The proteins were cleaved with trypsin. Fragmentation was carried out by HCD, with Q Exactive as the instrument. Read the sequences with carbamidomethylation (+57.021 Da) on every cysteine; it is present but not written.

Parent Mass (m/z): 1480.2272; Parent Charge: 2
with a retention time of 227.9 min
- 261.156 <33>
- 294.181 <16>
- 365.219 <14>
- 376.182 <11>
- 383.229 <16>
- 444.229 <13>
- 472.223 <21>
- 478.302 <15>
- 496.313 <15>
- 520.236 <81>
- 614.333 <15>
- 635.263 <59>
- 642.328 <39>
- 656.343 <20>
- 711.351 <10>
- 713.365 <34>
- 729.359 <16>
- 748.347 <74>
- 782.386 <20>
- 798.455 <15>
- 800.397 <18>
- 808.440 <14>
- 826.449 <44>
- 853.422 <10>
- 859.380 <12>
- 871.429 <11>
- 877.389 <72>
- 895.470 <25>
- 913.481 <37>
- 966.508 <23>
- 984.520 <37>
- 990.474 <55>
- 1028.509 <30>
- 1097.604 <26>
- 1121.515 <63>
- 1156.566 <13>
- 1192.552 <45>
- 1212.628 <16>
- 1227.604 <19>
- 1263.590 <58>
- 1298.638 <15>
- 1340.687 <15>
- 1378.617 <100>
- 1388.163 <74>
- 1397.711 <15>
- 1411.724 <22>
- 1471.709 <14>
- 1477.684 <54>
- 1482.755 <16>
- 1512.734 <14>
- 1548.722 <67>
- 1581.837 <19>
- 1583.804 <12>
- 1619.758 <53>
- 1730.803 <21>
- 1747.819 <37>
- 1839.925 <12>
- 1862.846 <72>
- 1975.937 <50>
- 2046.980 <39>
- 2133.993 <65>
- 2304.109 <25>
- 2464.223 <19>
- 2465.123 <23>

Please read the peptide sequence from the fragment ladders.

Converting the precursor at m/z 1480.2272 (2+) to neutral mass gives 2958.440 Da.

y series (read from the C-terminus; start 19.018, water plus a proton):
y2 261.156: +242.138 = possibly E + L/I, or K + N
y3 376.182: +115.026 = D
y5 520.236: +144.054 = possibly G + S
y6 635.263: +115.027 = D
y7 748.347: +113.084 = L/I
y8 877.389: +129.042 = E
y9 990.474: +113.085 = L/I
y10 1121.515: +131.041 = M
y11 1192.552: +71.037 = A
y12 1263.590: +71.038 = A
y13 1378.617: +115.027 = D
y14 1477.684: +99.067 = V
y15 1548.722: +71.038 = A
y16 1619.758: +71.036 = A
y17 1747.819: +128.061 = Q
y18 1862.846: +115.027 = D
y19 1975.937: +113.091 = L/I
y20 2046.980: +71.043 = A
y21 2133.993: +87.013 = S
y23 2304.109: +170.116 = possibly A + V, or G + L/I
From the last y ion to the intact peptide (MH+): 655.34 = a gap (residues unknown)

Start at 1.007 (a proton) and follow the b series from the N-terminus:
b(n) 383.229: +382.222 = a gap (residues unknown)
b(n) 496.313: +113.084 = L/I
b(n) 656.343: +160.030 = C(+57.02)
b(n) 713.365: +57.022 = G
b(n) 826.449: +113.084 = L/I
b(n) 913.481: +87.032 = S
b(n) 984.520: +71.039 = A
b(n) 1097.604: +113.084 = L/I
b(n) 1212.628: +115.024 = D
b(n) 1340.687: +128.059 = Q
b(n) 1411.724: +71.037 = A
b(n) 1482.755: +71.031 = A
b(n) 1581.837: +99.082 = V

Putting the steps together: <382.222>LCGLSALDQAAVDAAMLELD<144.054>D<242.138>. This is not a full sequence. I and L are not distinguished.

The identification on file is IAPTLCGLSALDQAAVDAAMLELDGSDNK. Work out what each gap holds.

IAPT weighs 382.222, for the gap of 382.222.
GS weighs 144.053, for the gap of 144.054.
NK weighs 242.138, for the gap of 242.138.
The peptide's calculated mass is 2958.431 Da.

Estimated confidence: 99%
Peaks accounted for:
m/z 261.16: y2
m/z 365.22: b4-H2O
m/z 376.18: y3
m/z 383.23: b4
m/z 444.23: internal LCGL
m/z 472.22: internal PTLC
m/z 478.30: b5-H2O
m/z 496.31: b5
m/z 520.24: y5
m/z 635.26: y6
m/z 642.33: internal PTLCGL
m/z 656.34: b6
m/z 713.37: b7
m/z 748.35: y7
m/z 798.46: a8
m/z 808.44: b8-H2O
m/z 826.45: b8
m/z 859.38: y8-H2O
m/z 877.39: y8
m/z 895.47: b9-H2O
m/z 913.48: b9
m/z 966.51: b10-H2O
m/z 984.52: b10
m/z 990.47: y9
m/z 1097.60: b11
m/z 1121.52: y10
m/z 1192.55: y11
m/z 1212.63: b12
m/z 1263.59: y12
m/z 1340.69: b13
m/z 1378.62: y13
m/z 1388.16: y27++
m/z 1411.72: b14
m/z 1471.71: precursor-NH3++
m/z 1477.68: y14
m/z 1482.76: b15
m/z 1548.72: y15
m/z 1581.84: b16
m/z 1619.76: y16
m/z 1730.80: y17-NH3
m/z 1747.82: y17
m/z 1862.85: y18
m/z 1975.94: y19
m/z 2046.98: y20
m/z 2133.99: y21
m/z 2304.11: y23